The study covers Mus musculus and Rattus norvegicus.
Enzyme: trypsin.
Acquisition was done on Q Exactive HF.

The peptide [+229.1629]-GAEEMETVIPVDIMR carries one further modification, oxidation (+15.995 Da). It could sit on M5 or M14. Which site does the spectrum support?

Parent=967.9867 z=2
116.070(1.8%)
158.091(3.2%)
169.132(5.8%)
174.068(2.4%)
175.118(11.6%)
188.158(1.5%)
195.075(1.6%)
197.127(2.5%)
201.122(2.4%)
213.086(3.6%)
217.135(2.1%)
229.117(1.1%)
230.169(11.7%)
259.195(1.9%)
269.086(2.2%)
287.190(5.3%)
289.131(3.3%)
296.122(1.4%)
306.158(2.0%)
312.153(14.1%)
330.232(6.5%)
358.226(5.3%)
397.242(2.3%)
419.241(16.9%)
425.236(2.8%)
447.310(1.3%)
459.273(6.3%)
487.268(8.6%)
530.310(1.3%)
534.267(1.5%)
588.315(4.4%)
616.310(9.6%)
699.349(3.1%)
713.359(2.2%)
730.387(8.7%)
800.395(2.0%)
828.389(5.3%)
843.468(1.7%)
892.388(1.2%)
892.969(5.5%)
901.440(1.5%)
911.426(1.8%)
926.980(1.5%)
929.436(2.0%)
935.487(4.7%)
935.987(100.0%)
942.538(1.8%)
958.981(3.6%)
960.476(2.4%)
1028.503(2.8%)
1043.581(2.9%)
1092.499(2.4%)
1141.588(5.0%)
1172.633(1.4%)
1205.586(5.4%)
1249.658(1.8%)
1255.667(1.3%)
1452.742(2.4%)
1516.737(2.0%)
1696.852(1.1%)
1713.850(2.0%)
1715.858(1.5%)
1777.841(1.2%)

The peptide is [+229.1629]-GAEEM[+15.9949]ETVIPVDIMR; the site is M5. With the modification on M5 there is a fit to y3 at 419.241, y6 at 730.387 and b9 at 1205.586; with it on M14 there is not.

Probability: 99%
Peak assignments: 175.118 -> y1 +R; 306.158 -> y2 +M; 419.241 -> y3 +I; 534.267 -> y4 +D; 730.387 -> y6 +PV; 843.468 -> y7 +I; 942.538 -> y8 +V; 1043.581 -> y9 +T; 1172.633 -> y10 +E; 287.190 -> b1 +[+229.1629]-G; 358.226 -> b2 +A; 487.268 -> b3 +E; 616.310 -> b4 +E; 892.388 -> b6 +M[+15.9949]E; 1092.499 -> b8 +TV; 1205.586 -> b9 +I; 1516.737 -> b12 +PVD; 158.091 -> y1-NH3; 289.131 -> y2-NH3; 713.359 -> y6-NH3; 1255.667 -> y11-CH4SO; 699.349 -> b5-CH4SO; 828.389 -> b6-CH4SO; 929.436 -> b7-CH4SO; 1028.503 -> b8-CH4SO; 1141.588 -> b9-CH4SO; 1452.742 -> b12-CH4SO; 1696.852 -> b14-CH4SO; 259.195 -> a1; 330.232 -> a2; 459.273 -> a3; 588.315 -> a4; 935.987 -> precursor-CH4SO++; 958.981 -> precursor-H2O++; 312.153 -> internal PVD; 425.236 -> internal IPVD; 230.169 -> tag ion